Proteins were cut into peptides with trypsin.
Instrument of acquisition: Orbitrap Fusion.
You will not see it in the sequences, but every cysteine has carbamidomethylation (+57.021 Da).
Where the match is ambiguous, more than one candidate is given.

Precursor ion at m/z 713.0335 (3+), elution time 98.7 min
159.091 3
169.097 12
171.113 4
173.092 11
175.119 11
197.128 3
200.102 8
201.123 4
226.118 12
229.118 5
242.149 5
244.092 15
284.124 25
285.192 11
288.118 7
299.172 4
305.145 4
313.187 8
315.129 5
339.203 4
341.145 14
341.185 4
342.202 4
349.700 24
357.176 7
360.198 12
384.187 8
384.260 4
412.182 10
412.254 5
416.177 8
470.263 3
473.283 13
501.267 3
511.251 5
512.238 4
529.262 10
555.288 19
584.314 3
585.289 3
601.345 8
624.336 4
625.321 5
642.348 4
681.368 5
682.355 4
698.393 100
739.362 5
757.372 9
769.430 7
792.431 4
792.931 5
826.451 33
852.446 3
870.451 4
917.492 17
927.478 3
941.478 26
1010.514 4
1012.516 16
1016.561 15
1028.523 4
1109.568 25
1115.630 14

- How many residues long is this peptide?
  Residue count: 21.

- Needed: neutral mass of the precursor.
  The m/z less the proton mass (1.00728), all multiplied by 3, is 2136.079 Da.

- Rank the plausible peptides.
  TADQLLDLGTPADGAPQLGQR, 0.99

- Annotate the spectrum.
  internal PA 169.097, internal LG 171.113, b2 173.092, y1 175.119, internal LD-CO 201.123, internal PQ 226.118, internal LD 229.118, internal QL 242.149, internal DQ 244.092, internal PAD 284.124, b3 288.118, internal QLG 299.172, internal ADQ 315.129, internal PQL 339.203, internal PADG 341.145, y6-NH3++ 341.185, internal LLD 342.202, y6++ 349.700, internal DQL 357.176, y3 360.198, internal PADGA 412.182, b4 416.177, internal DQLL 470.263, y4 473.283, a5 501.267, b5-H2O 511.251, b5-NH3 512.238, b5 529.262, y11++ 555.288, y5-NH3 584.314, y5 601.345, b6-H2O 624.336, b6-NH3 625.321, b6 642.348, y6-NH3 681.368, y14-NH3++ 682.355, y6 698.393, b7-H2O 739.362, b7 757.372, y7 769.430, y8 826.451, b8-H2O 852.446, b8 870.451, b9 927.478, y9 941.478, b10-H2O 1010.514, y10 1012.516, b10 1028.523, y11 1109.568

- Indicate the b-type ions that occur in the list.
  b2, b3, b4, b5, b6, b7, b8, b9 and b10.

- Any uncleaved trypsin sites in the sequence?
  None.

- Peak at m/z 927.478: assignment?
  The peak at m/z 927.478 is assigned to b9, which represents the first 9 residues (TADQLLDLG), charge 1+.